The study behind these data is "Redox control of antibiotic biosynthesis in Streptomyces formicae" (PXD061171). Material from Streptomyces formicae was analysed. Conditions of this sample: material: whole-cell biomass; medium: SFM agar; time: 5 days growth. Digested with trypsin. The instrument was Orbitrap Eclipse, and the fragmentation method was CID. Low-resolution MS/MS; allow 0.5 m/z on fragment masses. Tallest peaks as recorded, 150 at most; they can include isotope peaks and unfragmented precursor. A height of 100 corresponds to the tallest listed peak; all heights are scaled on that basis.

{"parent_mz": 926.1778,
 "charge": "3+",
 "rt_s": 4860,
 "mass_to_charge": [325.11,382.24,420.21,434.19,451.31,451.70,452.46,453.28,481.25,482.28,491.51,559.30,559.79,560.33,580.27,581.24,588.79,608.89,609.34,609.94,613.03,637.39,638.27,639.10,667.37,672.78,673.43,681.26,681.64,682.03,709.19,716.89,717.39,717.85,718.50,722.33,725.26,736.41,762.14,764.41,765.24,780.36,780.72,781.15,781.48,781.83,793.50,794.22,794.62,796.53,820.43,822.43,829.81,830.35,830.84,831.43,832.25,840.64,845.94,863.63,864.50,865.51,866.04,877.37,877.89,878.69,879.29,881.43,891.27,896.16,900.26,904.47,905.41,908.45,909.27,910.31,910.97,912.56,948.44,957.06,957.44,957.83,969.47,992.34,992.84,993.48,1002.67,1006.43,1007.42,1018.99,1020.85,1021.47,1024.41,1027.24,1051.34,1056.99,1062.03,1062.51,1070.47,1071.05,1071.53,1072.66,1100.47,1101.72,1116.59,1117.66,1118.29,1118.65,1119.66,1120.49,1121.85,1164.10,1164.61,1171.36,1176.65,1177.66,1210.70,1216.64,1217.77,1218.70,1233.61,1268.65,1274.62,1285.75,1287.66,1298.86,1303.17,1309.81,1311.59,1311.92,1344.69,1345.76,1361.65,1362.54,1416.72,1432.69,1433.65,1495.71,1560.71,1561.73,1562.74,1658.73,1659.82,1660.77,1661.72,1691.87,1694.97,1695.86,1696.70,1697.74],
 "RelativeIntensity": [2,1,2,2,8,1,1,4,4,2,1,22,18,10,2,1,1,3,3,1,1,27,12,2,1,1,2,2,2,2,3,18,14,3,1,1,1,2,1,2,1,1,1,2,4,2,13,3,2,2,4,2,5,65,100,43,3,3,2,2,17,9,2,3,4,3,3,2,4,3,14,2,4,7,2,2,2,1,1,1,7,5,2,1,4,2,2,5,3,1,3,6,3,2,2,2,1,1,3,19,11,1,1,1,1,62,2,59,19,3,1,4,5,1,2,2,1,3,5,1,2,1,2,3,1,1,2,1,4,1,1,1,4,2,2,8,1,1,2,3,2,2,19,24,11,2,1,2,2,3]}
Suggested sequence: (tmtpro)-EVGTEGELGGQAQVPGVAGVWK(tmtpro) (0.99)
Elemental formula: C111[13C]14H200N28[15N]4O38; Mass error: +2.3 ppm; Bond coverage: 12 of 21; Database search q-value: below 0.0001; Source protein: Circadian input-output histidine kinase CikA (KY5_5876, A0A291QHD3); Location: 287-308; Observed mass: 2775.512 Da; Residues the ladder does not order: E1-E5, L8-G9, G10-Q11, P15-V17, G19-V20
Explained peaks: 451.31 y1 | 559.30 y8++ | 608.89 y9++ | 637.39 y2 | 638.27 y2 isotope | 716.89 b12++ | 793.50 y4 | 820.43 b5 | 830.84 b14++ | 864.50 y5 | 865.51 y5 isotope | 877.37 b6 | 1006.43 b7 | 1007.42 b7 isotope | 1071.05 b20++ | 1117.66 y8 | 1176.65 b9 | 1177.66 b9 isotope | 1361.65 b11 | 1362.54 b11 isotope | 1432.69 b12 | 1433.65 b12 isotope | 1659.82 b14 | 1660.77 b14 isotope